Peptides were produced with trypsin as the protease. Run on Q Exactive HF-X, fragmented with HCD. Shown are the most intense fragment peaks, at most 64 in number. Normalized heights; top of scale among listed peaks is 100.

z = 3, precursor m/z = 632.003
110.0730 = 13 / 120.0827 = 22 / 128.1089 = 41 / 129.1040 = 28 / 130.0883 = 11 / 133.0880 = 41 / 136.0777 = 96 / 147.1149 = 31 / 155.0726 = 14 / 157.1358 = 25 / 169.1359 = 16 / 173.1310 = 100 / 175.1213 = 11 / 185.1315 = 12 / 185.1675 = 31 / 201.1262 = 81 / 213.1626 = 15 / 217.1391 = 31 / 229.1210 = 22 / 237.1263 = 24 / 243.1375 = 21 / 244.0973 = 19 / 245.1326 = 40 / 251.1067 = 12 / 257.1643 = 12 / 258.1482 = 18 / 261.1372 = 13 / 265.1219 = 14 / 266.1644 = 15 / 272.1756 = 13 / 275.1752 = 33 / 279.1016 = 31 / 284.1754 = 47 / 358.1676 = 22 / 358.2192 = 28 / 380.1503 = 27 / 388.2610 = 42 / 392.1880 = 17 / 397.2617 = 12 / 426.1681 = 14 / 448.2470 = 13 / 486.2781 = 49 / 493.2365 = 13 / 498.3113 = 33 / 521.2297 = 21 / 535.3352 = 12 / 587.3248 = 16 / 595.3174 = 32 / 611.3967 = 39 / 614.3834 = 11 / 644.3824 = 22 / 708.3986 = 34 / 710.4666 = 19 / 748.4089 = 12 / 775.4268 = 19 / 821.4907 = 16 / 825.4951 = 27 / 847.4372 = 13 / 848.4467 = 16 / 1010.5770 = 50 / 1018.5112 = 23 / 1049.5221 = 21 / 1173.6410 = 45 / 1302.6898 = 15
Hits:
- VTYDLEYGQDVLTIHK (confidence 0.99)
Formula: C86H132N20O28; Bonds covered: 11 of 15; Precursor neutral mass: 1892.987 Da; Order not fixed by the main ion series: V1-T2, Y3-L5, G8-Q9
Fragment annotation:
110.0730 = 13 = immonium H / 120.0827 = 22 = ? / 128.1089 = 41 = ? / 129.1040 = 28 = y1-18 / 130.0883 = 11 = y1-17 / 133.0880 = 41 = ? / 136.0777 = 96 = immonium Y / 147.1149 = 31 = y1 / 155.0726 = 14 = ? / 157.1358 = 25 = ? / 169.1359 = 16 = ? / 173.1310 = 100 = a2 / 175.1213 = 11 = ? / 185.1315 = 12 = ? / 185.1675 = 31 = ? / 201.1262 = 81 = b2 / 213.1626 = 15 = ? / 217.1391 = 31 = ? / 229.1210 = 22 = ? / 237.1263 = 24 = ? / 243.1375 = 21 = ? / 244.0973 = 19 = ? / 245.1326 = 40 = ? / 251.1067 = 12 = ? / 257.1643 = 12 = ? / 258.1482 = 18 = ? / 261.1372 = 13 = ? / 265.1219 = 14 = ? / 266.1644 = 15 = y2-18 / 272.1756 = 13 = ? / 275.1752 = 33 = ? / 279.1016 = 31 = ? / 284.1754 = 47 = y2 / 358.1676 = 22 = internal-DLE / 358.2192 = 28 = ? / 380.1503 = 27 = internal-TYD / 388.2610 = 42 = ? / 392.1880 = 17 = internal-YDL / 397.2617 = 12 = y3 / 426.1681 = 14 = ? / 448.2470 = 13 = ? / 486.2781 = 49 = ? / 493.2365 = 13 = internal-TYDL / 498.3113 = 33 = y4 / 521.2297 = 21 = internal-YDLE / 535.3352 = 12 = ? / 587.3248 = 16 = y10(2+) / 595.3174 = 32 = ? / 611.3967 = 39 = y5 / 614.3834 = 11 = ? / 644.3824 = 22 = ? / 708.3986 = 34 = ? / 710.4666 = 19 = y6 / 748.4089 = 12 = ? / 775.4268 = 19 = ? / 821.4907 = 16 = ? / 825.4951 = 27 = y7 / 847.4372 = 13 = y14(2+) / 848.4467 = 16 = ? / 1010.5770 = 50 = y9 / 1018.5112 = 23 = ? / 1049.5221 = 21 = ? / 1173.6410 = 45 = y10 / 1302.6898 = 15 = y11